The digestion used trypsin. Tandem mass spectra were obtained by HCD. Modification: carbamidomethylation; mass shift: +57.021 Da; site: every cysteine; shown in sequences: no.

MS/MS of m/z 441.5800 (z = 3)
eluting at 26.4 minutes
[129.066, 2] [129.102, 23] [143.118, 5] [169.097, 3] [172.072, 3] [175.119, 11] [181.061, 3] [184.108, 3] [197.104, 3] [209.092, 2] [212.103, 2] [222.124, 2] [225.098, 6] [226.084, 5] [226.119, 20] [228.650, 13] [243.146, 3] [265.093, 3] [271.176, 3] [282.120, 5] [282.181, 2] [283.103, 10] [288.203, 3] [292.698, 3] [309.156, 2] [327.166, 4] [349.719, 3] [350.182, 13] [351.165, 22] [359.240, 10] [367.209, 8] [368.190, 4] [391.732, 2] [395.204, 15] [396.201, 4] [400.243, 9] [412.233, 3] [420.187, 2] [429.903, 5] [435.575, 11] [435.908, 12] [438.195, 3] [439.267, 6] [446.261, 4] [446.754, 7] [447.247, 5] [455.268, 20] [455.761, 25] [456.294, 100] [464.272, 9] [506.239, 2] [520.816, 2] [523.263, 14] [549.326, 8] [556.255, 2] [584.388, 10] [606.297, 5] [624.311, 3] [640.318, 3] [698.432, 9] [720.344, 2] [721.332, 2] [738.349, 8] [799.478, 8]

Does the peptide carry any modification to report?
Yes, it bears cyclisation to pyroglutamate on the N-terminus.

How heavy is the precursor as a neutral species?
1321.718 Da [(m/z − 1.00728) × 3].

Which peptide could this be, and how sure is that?
(-17.03)-QNGIQTNKPALR - 99%

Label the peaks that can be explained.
{"175.119": "y(1) +R", "288.203": "y(2) +L", "359.240": "y(3) +A", "456.294": "y(4) +P", "228.650": "y(4)(2+)", "584.388": "y(5) +K", "292.698": "y(5)(2+)", "698.432": "y(6) +N", "349.719": "y(6)(2+)", "799.478": "y(7) +T", "400.243": "y(7)(2+)", "464.272": "y(8)(2+) +Q", "520.816": "y(9)(2+) +I", "549.326": "y(10)(2+) +G", "226.084": "b(2) +(-17.03)-QN", "283.103": "b(3) +G", "271.176": "y(2)-NH3", "439.267": "y(4)-NH3", "391.732": "y(7)-NH3(2+)", "455.268": "y(8)-H2O(2+)", "455.761": "y(8)-NH3(2+)", "265.093": "b(3)-H2O", "506.239": "b(5)-H2O", "721.332": "b(7)-H2O", "435.575": "p-H2O(3+)", "169.097": "internal PA", "172.072": "internal NG", "243.146": "internal NK", "282.181": "internal PAL", "435.908": "p-H2O(3+) iso1"}

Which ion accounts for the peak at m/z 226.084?
m/z 226.084 is assigned as b(2), that is, the first 2 residues (QN), charge 1+.

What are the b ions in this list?
b2 and b3.

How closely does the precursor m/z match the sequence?
The mass error is +6.0 ppm, as the calculated m/z is 441.5774.

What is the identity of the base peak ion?
m/z 456.294: y(4), the last 4 residues (PALR), charge 1+.